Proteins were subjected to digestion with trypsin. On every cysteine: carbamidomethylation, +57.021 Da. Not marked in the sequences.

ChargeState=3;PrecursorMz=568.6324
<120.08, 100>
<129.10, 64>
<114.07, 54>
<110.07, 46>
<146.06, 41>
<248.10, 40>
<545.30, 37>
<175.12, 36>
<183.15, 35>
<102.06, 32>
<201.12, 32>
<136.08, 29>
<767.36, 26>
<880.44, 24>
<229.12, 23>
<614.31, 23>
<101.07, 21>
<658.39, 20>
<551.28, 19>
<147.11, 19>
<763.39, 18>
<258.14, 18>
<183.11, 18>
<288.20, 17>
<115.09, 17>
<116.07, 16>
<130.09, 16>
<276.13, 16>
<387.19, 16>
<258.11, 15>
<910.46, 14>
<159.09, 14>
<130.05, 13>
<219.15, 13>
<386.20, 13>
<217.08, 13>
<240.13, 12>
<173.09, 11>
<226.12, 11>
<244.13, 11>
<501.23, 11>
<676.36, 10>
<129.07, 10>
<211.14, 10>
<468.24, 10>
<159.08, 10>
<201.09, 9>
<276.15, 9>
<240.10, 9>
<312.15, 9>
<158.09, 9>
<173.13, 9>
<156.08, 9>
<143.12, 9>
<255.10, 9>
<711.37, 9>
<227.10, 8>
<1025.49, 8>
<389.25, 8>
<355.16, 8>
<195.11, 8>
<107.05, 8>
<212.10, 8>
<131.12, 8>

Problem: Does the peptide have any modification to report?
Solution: None to report.

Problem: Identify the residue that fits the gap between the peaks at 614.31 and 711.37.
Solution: The interval measures 97.06 and matches proline (P), residue mass 97.05.

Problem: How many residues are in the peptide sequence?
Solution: Number of residues: 14.

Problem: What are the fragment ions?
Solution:
  147.11 y1+
  276.15 y2+
  551.28 y4+
  767.36 y6+
  880.44 y7+
  229.12 b2+
  614.31 b5+
  711.37 b6+
  129.10 y1-H2O+
  130.09 y1-NH3+
  258.14 y2-H2O+
  386.20 y3-H2O+
  387.19 y3-NH3+
  468.24 b4-H2O+
  201.12 a2+
  355.16 internal-EQP
  501.23 internal-DKEQ
  101.07 Q immonium
  102.06 E immonium
  120.08 F immonium

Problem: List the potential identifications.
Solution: IDKEQPILSEFQEK
Estimated probability: 0.99
Other candidates: none close